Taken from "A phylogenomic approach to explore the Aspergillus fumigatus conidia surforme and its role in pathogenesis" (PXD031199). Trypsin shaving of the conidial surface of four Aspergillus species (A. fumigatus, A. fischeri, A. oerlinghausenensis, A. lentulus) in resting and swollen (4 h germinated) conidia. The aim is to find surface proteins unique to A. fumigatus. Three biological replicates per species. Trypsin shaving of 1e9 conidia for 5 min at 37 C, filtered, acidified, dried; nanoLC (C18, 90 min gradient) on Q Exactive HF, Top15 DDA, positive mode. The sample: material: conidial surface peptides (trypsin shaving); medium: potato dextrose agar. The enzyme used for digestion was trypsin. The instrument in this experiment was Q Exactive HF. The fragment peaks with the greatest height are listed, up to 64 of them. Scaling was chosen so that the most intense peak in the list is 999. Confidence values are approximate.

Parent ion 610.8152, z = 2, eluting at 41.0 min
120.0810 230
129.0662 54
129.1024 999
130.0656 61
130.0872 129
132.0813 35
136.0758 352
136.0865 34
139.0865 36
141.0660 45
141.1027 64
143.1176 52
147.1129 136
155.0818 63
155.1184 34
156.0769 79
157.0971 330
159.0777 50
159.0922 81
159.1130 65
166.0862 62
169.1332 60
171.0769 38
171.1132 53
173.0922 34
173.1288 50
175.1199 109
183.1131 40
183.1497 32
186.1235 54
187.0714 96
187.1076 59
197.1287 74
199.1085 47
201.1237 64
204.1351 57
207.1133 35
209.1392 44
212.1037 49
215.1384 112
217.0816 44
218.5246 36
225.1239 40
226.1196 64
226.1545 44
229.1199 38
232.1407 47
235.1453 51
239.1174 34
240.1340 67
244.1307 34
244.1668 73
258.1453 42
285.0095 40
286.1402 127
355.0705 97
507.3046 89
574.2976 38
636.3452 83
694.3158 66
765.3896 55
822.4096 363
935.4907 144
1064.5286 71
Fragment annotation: 147.11 = y1+ | 204.14 = y2+ | 507.30 = y4+ | 636.35 = y5+ | 765.39 = y6+ | 822.41 = y7+ | 935.49 = y8+ | 1064.53 = y9+ | 157.10 = b2+ | 286.14 = b3+ | 130.09 = y1-NH3+ | 186.12 = y2-H2O+ | 187.11 = y2-NH3+ | 139.09 = b2-H2O+ | 129.10 = a2+ | 258.15 = a3+ | 143.12 = int LG-CO | 159.08 = int GE-CO | 171.11 = int LG | 187.07 = int GE | 201.12 = int VE-CO | 229.12 = int VE | 120.08 = imm. F
Likeliest peptide: GVELGEEFRGK
Reliability: 0.99
Other possibilities: none
Modified residues: none
Chemical formula: C53H85N15O18
Error: -3.2 ppm
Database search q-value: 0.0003
Measured neutral mass: 1219.616 Da